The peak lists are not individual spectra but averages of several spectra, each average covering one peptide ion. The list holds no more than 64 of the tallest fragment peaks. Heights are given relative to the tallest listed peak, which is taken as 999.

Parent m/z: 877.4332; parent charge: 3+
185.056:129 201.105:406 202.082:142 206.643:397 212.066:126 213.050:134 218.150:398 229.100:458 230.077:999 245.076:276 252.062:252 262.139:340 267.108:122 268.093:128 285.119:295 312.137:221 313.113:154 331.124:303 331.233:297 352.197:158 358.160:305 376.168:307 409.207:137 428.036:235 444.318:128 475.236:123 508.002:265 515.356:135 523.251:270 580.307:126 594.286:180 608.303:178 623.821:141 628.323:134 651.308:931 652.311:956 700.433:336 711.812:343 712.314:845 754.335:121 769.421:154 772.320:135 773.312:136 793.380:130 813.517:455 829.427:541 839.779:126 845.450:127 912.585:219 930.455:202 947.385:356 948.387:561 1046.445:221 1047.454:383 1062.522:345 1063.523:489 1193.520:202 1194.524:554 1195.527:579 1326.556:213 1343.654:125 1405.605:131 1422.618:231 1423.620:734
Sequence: REDLLH[Phospho]GGAH[Phospho]KTN[Deamidated]QVLGQALLAK [high]
Elemental formula: C107H182N34O39P2
Cleavages seen: 7 of 22
From protein: Tryptophan synthase beta chain (trpB, P0A879)
Position in protein: 77-99
Organism: Escherichia coli
Residues the ladder does not order: R1-Q14, G17-Q18, A22-K23
Labelled peaks: 218.150 (y2), 331.233 (y3), 444.318 (y4), 515.356 (y5), 700.433 (y7), 813.517 (y8), 912.585 (y9)

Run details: Species: Escherichia coli. Dissociation method: HCD.